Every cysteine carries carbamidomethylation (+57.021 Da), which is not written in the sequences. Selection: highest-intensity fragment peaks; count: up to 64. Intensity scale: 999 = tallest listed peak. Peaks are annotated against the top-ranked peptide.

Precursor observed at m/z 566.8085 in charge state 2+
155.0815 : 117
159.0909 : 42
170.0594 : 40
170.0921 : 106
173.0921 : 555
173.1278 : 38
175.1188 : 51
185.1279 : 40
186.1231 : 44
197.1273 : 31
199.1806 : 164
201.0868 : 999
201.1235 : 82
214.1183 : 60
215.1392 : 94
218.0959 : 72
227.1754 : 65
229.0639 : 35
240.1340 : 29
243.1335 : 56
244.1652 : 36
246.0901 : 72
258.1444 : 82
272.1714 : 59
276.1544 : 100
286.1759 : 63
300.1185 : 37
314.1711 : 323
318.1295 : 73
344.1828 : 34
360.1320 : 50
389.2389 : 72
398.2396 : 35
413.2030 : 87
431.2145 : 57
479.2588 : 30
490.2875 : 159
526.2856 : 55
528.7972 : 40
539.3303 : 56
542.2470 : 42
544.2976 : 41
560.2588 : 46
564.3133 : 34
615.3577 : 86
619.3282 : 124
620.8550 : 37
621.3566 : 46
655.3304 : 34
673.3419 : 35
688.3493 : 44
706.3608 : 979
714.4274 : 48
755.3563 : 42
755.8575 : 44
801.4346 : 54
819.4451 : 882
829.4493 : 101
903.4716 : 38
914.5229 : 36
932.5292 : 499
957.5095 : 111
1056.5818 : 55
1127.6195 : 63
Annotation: {"y2": 276.1544, "y3": 389.2389, "y4": 490.2875, "y5": 619.3282, "y6": 706.3608, "y7": 819.4451, "y8": 932.5292, "b2": 201.0868, "b3": 314.1711, "y2-18": 258.1444, "y6-18": 688.3493, "y7-18": 801.4346, "y8-18": 914.5229, "a2": 173.0921, "a3": 286.1759, "internal LS-28": 173.1278, "internal TL-18": 197.1273, "internal IL-28": 199.1806, "internal LS": 201.1235, "internal TL": 215.1392, "internal IL": 227.1754, "internal EI": 243.1335, "internal SET-18": 300.1185, "internal SET": 318.1295, "internal ETL": 344.1828, "internal LSET": 431.2145}
Likeliest peptide: AEILSETLEK, probability 99%
Chemical formula: C49H85N11O19
Matched intensity: 73%
Protein's organism: Aquifex aeolicus
Order not fixed by the main ion series: A1-E2, E9-K10

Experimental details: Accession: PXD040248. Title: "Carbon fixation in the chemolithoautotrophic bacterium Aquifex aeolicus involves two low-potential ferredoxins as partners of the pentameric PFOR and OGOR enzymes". The biological source of the sample is Aquifex aeolicus. Recorded for this sample: strain: VF5; material: cells; medium: SME mineral medium with thiosulfate under H2/CO2; time: late exponential phase; extract: total protein extract (5% SDS), S-Trap digestion. The protease used was trypsin. Fragmentation: HCD; instrument: Q Exactive.